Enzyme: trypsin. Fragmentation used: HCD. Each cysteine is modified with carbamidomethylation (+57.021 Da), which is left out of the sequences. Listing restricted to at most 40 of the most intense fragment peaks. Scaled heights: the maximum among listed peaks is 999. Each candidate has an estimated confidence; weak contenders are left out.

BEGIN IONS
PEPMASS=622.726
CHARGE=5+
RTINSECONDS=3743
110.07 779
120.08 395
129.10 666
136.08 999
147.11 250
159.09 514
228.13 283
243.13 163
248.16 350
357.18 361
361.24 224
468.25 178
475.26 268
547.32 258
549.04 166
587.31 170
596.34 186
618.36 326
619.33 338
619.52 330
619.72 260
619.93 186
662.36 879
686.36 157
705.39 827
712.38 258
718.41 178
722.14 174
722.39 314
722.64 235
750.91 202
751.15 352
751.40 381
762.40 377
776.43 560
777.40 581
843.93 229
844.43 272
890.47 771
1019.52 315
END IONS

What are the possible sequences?
[Gln->pyro-Glu]-QLKDKTEFSIIHYAGKVDYNASAWLTK
Conf.: almost certain, 99%

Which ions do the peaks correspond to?
  136.08 imm(Y)
  705.39 y6
  110.07 imm(H)
  890.47 y8
  129.10 y1-H2O
  776.43 y7
  159.09 imm(W)
  120.08 imm(F)
  762.40 y14²⁺
  248.16 y2
  618.36 y5
  844.43 y15²⁺+i
  475.26 b12³⁺
  712.38 b12²⁺
  547.32 y4
  147.11 y1
  843.93 y15²⁺
  361.24 y3
  596.34 b5
  468.25 b4
  587.31 b10²⁺
  686.36 b18³⁺

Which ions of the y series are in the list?
y1, y2, y3, y4, y5, y6, y7, y8, y14 and y15.